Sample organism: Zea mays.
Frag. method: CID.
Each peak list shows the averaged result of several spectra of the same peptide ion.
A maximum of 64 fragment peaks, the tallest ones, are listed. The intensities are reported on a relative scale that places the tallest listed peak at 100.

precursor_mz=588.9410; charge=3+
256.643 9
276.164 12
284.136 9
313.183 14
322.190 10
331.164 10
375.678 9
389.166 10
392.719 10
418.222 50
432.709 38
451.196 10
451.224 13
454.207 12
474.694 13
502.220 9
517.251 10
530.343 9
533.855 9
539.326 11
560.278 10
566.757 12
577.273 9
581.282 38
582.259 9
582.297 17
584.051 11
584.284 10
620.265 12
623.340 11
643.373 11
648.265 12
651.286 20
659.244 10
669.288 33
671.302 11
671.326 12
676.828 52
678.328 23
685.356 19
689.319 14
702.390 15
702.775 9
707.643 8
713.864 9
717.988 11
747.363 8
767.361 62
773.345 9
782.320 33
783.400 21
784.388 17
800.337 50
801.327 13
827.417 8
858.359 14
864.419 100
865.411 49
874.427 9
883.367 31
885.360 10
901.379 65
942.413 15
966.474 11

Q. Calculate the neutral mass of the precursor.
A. 1763.801 Da, where the mass equals 3 times (m/z − 1.00728).

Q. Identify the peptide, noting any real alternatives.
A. IEAHMSMTPWYPSSK
Posterior probability: 0.99

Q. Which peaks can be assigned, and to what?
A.
- int PW, 284.136
- y6-17^2, 375.678
- y4, 418.222
- y7^2, 432.709
- b8^2, 451.196
- b4, 451.224
- y5, 581.282
- b5, 582.259
- b6-18, 651.286
- b6, 669.288
- y6, 767.361
- b7-18, 782.320
- b7, 800.337
- b7 isotope, 801.327
- y7, 864.419
- y7 isotope, 865.411
- b8-18, 883.367
- b8, 901.379

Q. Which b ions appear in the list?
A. b4, b5, b6, b7 and b8.

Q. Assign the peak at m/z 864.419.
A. m/z: 864.419 | Ion: y7 | Description: the last 7 residues (PWYPSSK), charge 1+

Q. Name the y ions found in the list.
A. y4, y5, y6 and y7.